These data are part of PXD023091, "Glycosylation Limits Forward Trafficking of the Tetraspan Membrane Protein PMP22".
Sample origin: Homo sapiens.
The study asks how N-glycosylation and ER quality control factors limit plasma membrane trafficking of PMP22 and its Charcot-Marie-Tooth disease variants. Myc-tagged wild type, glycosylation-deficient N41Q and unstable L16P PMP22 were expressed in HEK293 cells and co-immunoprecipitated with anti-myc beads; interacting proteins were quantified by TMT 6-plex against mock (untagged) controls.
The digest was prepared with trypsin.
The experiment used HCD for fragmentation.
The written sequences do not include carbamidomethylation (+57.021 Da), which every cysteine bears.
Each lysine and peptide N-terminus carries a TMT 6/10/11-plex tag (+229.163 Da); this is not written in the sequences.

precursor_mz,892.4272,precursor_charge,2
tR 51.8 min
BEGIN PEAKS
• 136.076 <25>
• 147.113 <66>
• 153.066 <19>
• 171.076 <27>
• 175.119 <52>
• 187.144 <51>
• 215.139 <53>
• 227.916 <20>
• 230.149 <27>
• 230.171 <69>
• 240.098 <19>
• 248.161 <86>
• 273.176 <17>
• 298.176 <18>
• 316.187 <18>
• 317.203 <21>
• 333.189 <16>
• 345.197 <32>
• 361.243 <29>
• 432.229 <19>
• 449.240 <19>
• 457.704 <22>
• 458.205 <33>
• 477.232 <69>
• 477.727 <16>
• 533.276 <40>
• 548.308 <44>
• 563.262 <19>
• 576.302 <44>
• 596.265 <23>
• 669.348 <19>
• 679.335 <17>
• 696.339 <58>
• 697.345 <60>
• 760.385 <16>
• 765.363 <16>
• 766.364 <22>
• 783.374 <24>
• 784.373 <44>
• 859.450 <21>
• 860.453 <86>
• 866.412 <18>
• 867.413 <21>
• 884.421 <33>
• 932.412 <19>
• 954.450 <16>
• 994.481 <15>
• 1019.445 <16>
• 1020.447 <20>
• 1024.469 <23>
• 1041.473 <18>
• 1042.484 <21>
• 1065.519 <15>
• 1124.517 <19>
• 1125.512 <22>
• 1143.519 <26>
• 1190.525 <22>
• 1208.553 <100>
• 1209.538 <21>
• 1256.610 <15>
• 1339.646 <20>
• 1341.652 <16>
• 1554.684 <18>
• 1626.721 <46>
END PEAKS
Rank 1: SCVPSSFAQEESAR, probability 99%
Mods: only the fixed ones; Elemental formula: C71[13C]4H119N20[15N]O27S; Calculated mass: 1782.8410 Da; Bond coverage: 8 of 13; Neutral mass: 1782.840 Da; Stretches of unproven order: P4-S5, S6-F7, Q9-E11, S12-A13
Assignments: 175.119 y1 +R, 333.189 y3 +SA, 1024.469 y9, 1208.553 y11 +PS, 317.203 b1 +S, 477.232 b2 +C, 576.302 b3 +V, 760.385 b5 +PS, 994.481 b7 +SF, 1065.519 b8 +A, 596.265 y11-NH3++, 449.240 a2, 548.308 a3, 230.171 whole tag